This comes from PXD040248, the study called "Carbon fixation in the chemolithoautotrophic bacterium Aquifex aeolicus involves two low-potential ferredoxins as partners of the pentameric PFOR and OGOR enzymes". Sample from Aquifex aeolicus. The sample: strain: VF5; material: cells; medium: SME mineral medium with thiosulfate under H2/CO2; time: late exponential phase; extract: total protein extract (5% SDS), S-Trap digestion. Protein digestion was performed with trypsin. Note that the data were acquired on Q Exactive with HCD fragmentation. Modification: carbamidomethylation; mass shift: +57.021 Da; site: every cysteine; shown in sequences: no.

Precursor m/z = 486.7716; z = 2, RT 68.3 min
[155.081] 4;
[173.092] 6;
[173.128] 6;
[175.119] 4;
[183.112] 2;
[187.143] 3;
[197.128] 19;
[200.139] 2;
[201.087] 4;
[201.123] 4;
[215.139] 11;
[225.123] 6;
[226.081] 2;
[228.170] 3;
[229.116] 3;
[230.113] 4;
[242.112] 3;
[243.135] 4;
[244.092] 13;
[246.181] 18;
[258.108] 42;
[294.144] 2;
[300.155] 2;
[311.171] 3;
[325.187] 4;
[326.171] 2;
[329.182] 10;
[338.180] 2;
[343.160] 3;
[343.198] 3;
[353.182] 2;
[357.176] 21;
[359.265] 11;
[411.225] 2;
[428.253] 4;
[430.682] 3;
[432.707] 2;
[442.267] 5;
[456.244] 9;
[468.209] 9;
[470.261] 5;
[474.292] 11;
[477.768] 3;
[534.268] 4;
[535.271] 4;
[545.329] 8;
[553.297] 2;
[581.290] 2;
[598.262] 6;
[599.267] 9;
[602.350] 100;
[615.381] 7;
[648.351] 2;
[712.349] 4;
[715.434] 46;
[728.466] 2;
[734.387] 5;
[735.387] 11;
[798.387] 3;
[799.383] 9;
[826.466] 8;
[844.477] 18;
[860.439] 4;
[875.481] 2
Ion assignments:
y(2) +VK	246.18
y(3) +I	359.27
y(4) +D	474.29
y(5) +A	545.33
y(6) +G	602.35
y(7) +L	715.43
y(8) +E	844.48
b(3) +GAE	258.11
y(2)-H2O	228.17
y(8)-H2O	826.47
b(4)-H2O	353.18
a(3)	230.11
parent-H2O(2+)	477.77
int AE-CO	173.09
int AE	201.09
int DI-CO	201.12
int EL-CO	215.14
int EL-H2O	225.12
int DI	229.12
int EL	243.14
int GAD	244.09
int ELG	300.16
int LGAD	357.18
Proposed peptides:
1. GAELGADIVK | firm
Modified residues: none | Formula: C42H73N11O15 | Calculated monoisotopic mass: 971.5288 Da | Precursor mass error: -0.1 ppm | Intensity explained: 65% | Measured neutral mass: 971.529 Da | Peptide ends: one end was not made by the enzyme | Residues whose order the peaks leave open: G1-A2, V9-K10